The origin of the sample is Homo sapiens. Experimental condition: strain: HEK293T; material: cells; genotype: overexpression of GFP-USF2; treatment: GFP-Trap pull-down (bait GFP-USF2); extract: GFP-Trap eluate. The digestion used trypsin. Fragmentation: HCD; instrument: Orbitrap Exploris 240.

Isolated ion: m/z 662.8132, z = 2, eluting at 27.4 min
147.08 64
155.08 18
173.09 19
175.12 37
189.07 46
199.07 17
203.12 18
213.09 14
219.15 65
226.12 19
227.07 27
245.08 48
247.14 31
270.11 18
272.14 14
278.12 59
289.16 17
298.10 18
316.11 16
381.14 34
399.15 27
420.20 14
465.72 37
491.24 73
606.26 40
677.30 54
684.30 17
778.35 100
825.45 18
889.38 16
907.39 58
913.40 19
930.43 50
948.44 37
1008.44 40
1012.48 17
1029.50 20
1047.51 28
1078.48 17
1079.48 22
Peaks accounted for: 147.08 is y2 +GA, 278.12 is y3 +M, 1078.48 is y11, 247.14 is b2 +VF, 948.44 is b9, 1047.51 is b10 +V, 930.43 is b9-H2O, 465.72 is b9-H2O++, 1029.50 is b10-H2O, 219.15 is a2, 1079.48 is y11 M+1
Peptide matches:
1. VFDKEGNGTVMGA (highly likely, 85%)
2. anything else (less likely, 15%)
Elemental formula: C56H89N15O20S | Mass error: -0.8 ppm | Bond coverage: 4 of 12 | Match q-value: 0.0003 | Specificity: one end was not made by the enzyme | Order not fixed by the main ion series: V1-F2, D3-T9, G12-A13